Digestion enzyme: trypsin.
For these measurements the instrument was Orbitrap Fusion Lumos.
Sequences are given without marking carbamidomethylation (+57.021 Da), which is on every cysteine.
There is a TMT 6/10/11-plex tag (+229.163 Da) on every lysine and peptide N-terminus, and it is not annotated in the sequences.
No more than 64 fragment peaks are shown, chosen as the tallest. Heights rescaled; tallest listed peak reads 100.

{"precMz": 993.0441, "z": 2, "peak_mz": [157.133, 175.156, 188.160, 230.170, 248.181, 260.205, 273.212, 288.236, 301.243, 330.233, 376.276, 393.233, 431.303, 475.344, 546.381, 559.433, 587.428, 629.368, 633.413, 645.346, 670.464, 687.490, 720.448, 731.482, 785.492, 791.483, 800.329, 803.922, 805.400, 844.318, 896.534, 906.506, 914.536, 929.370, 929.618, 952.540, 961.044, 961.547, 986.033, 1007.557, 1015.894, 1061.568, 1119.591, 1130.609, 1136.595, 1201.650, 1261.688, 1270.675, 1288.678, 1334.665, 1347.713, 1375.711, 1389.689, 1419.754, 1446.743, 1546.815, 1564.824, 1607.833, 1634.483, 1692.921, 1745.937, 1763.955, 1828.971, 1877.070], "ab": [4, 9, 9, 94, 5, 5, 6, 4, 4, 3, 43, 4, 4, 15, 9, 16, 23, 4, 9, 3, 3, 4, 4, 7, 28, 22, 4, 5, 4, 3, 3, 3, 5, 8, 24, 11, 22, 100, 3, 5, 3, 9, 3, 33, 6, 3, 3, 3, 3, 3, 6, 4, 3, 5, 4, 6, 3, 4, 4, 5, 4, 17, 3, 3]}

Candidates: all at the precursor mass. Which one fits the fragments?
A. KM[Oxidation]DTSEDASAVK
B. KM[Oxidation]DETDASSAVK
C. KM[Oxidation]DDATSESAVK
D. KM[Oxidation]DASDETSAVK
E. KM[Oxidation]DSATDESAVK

B, namely KM[Oxidation]DETDASSAVK.

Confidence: very strong, 99%
Explained peaks:
230.17	intact tag
376.28	y1
1130.61	b6-CH4SO
785.49	b3-CH4SO
587.43	b1
791.48	y6
961.04	prec-CH4SO²⁺
559.43	a1
475.34	y2
546.38	y3
1061.57	b5-H2O
633.41	y4
1136.60	y9
914.54	b4-CH4SO
1007.56	y8
720.45	y5
1375.71	b9-CH4SO
1446.74	b10-CH4SO
906.51	y7
1334.67	b8-H2O
1201.65	b7-CH4SO
670.46	b2-CH4SO
1288.68	b8-CH4SO